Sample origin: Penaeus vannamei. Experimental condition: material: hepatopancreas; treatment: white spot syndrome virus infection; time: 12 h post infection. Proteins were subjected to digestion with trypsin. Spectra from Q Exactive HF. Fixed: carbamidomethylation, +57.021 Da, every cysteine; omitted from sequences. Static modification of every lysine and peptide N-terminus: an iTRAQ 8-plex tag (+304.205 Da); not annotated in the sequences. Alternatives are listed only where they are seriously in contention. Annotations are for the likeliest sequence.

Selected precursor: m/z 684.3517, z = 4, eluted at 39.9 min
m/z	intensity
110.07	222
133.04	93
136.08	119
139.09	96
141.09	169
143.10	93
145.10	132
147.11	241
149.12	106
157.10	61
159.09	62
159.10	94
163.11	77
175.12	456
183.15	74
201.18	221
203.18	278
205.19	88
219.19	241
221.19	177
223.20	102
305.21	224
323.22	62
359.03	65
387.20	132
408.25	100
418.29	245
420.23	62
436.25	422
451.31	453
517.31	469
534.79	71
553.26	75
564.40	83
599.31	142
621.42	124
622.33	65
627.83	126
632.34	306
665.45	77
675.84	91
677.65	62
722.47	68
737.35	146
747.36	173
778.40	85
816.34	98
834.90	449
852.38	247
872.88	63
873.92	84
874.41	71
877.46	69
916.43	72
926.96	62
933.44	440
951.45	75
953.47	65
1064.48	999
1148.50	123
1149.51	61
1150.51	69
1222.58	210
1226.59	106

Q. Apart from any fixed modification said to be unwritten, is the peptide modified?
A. No reportable modification.

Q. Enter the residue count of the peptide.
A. 19 residues in total.

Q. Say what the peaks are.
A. y1 at 451.31; y2 at 564.40; y3 at 621.42; y4 at 722.47; b6++ at 534.79; b7++ at 599.31; b8++ at 627.83; b12++ at 834.90; b14++ at 926.96; immonium C(cam) at 133.04; immonium Y at 136.08

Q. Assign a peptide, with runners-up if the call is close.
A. RAEMLYEGPSDDLACTGIK, 99%

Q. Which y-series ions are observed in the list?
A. y1, y2, y3 and y4.

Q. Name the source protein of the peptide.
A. Elongation factor 2 (C7M84_017234, A0A423SKS4), residues 356 to 374 (other genes whose proteins hold it: 2).

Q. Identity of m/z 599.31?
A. m/z: 599.31 | Ion: b7++ | Description: the first 7 residues (RAEMLYE), charge 2+